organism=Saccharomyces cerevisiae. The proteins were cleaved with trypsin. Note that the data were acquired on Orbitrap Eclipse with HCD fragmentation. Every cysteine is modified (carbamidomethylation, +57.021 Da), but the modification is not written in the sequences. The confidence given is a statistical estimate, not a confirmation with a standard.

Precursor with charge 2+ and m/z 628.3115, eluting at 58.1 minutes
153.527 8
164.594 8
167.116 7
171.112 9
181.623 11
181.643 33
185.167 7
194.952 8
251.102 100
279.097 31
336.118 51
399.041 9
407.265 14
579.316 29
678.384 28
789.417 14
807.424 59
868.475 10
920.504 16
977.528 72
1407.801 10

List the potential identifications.
1) DYGLEVGDFIK, probability 99%

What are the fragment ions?
internal GL = 171.11 | a2 = 251.10 | b2 = 279.10 | b3 = 336.12 | y3 = 407.27 | y5 = 579.32 | y6 = 678.38 | y7-H2O = 789.42 | y7 = 807.42 | y8 = 920.50 | y9 = 977.53

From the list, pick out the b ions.
b2 and b3.

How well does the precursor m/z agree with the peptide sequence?
The calculated m/z comes out at 628.3139, for an error of -3.8 ppm.

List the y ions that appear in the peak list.
y3, y5, y6, y7, y8 and y9.